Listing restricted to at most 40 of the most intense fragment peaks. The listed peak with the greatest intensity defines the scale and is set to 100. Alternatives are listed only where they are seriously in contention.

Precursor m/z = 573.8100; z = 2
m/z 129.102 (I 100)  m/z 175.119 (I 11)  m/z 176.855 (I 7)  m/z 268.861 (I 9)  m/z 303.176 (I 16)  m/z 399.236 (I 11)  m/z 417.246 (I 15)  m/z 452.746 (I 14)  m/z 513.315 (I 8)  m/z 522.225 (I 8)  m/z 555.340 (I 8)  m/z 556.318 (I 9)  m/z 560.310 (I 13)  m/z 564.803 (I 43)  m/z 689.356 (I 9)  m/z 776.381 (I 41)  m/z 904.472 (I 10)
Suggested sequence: ELKSEKEQR (secure)
Modifications: none | Calculated mass: 1145.6041 Da | Bonds covered: 6 of 8 | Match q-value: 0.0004 | Precursor neutral mass: 1145.605 Da
Peak labels: 175.12 = y1, 303.18 = y2, 452.75 = y7^2, 560.31 = y4, 564.80 = parent-H2O^2, 689.36 = y5, 776.38 = y6, 904.47 = y7

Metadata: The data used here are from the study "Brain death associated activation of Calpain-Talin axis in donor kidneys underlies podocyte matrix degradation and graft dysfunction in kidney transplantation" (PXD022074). The sample was sourced from Homo sapiens. Recorded for this sample: run type: fraction series; material: kidney cortex biopsy, pooled; fraction: gel slice 09. The protein sample was treated with trypsin for digestion. Spectra were acquired on Q Exactive HF.